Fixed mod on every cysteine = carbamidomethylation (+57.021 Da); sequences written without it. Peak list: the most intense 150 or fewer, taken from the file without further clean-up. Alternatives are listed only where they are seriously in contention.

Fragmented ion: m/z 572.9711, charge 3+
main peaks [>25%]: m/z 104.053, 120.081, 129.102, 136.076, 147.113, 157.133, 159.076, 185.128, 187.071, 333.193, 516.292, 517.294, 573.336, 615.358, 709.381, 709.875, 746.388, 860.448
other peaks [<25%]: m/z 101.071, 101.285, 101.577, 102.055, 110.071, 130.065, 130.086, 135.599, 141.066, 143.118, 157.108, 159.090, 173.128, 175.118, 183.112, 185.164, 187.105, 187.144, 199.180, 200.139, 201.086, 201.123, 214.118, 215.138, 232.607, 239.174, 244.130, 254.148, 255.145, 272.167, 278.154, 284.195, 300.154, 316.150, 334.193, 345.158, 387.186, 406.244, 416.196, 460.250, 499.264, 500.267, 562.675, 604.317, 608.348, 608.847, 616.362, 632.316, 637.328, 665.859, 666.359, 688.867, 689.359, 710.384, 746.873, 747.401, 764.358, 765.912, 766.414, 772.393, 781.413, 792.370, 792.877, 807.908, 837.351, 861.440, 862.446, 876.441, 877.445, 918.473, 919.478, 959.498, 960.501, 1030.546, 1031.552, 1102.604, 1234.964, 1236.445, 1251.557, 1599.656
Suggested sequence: DALSDLALHFLN[Deamidated]KMK (confident)
Modified residues: deamidation on N12 | Chemical formula: C77H125N19O23S | Monoisotopic mass: 1715.8916 Da | Bonds covered: 11 of 14 | From protein: T-complex protein 1 subunit delta (CCT4, P50991) | Neutral mass: 1715.891 Da | Stretches of unproven order: D1-A2, F10-N12
Fragment annotation:
| m/z | ion |
|---|---|
| 104.053 | imm M |
| 110.071 | imm H |
| 120.081 | imm F |
| 129.102 | y1-H2O |
| 130.086 | y1-NH3 |
| 147.113 | y1 |
| 159.076 | a2 |
| 187.071 | b2 |
| 278.154 | y2 |
| 300.154 | b3 |
| 316.150 | int(LSD) |
| 387.186 | b4 |
| 406.244 | y3 |
| 516.292 | y8^2 |
| 608.348 | y10^2 |
| 608.847 | y10^2 isotope |
| 665.859 | y11^2 |
| 666.359 | y11^2 isotope |
| 709.381 | y12^2 |
| 765.912 | y13^2 |
| 766.414 | y13^2 isotope |
| 781.413 | y6 |
| 918.473 | y7 |
| 919.478 | y7 isotope |
| 1031.552 | y8 |
| 1102.604 | y9 |

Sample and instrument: The sample derives from Homo sapiens. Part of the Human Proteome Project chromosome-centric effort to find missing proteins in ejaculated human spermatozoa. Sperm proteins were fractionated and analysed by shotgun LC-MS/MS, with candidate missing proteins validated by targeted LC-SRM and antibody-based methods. Protein digestion was performed with trypsin. Spectra were acquired by HCD fragmentation.